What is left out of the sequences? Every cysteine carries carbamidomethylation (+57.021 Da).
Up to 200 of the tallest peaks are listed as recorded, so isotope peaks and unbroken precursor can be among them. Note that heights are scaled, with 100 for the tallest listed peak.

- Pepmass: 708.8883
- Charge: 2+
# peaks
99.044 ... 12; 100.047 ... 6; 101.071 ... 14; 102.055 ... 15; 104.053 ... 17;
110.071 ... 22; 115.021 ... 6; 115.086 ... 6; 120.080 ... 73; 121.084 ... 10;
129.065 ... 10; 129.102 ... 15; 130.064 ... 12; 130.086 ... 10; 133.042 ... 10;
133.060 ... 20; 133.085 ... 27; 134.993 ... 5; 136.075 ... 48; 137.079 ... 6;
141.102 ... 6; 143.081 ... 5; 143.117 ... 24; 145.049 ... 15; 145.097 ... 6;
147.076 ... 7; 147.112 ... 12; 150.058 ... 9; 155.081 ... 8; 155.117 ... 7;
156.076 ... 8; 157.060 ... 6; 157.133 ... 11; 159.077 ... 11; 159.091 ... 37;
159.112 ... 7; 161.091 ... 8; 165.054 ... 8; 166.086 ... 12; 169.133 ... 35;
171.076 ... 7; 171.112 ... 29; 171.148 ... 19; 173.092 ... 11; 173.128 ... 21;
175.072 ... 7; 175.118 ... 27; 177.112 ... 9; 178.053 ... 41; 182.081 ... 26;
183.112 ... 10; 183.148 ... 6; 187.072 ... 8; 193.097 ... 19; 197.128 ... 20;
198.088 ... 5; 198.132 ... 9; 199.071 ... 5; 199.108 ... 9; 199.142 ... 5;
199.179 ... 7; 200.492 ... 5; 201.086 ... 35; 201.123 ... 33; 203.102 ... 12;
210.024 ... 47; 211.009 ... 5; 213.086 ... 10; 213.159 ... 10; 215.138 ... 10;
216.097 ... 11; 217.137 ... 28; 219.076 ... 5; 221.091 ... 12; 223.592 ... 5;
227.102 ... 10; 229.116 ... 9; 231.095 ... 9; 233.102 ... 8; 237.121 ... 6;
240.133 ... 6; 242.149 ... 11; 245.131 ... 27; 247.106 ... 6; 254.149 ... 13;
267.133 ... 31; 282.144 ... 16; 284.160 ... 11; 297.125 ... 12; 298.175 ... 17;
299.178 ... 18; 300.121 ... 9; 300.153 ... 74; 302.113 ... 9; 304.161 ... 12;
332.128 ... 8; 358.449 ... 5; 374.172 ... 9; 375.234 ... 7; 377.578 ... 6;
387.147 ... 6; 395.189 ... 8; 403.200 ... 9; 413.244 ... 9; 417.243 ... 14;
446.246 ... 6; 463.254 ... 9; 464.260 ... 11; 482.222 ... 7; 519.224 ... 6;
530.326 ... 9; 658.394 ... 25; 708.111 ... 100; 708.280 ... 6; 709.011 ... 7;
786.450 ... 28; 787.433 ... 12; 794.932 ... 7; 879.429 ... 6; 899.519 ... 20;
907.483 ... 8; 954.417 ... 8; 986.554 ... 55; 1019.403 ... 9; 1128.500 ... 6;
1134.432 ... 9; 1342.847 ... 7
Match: LSTESLQQLLER
Match confidence: 99%
Next best: nothing close
Modified residues: none | Molecular formula: C60H105N17O22 | Monoisotopic mass: 1415.7620 Da | Precursor error: +0.0 ppm | Matched intensity: 16% | Backbone bonds with an ion: 9 of 11 | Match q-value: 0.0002 | Protein: Testis-specific serine kinase substrate (Tsks, O54887) | Order taken from the database: L1-S2, T3-E4
Annotated peaks:
175.118	y_1
304.161	y_2
417.243	y_3
530.326	y_4
658.394	y_5
786.450	y_6
899.519	y_7
986.554	y_8
201.123	b_2
183.112	b_2-H2O
284.160	b_3-H2O
173.128	a_2
101.071	imm Q
102.055	imm E

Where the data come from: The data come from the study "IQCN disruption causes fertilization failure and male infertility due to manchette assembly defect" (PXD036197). Organism of origin: Mus musculus. Sample conditions: strain: C57BL/6J; material: testis; time: 8 weeks of age; extract: calmodulin immunoprecipitation eluate. The proteins underwent trypsin digestion. Instrument: Q Exactive HF. Note that fragments of known charge are reported as if singly charged.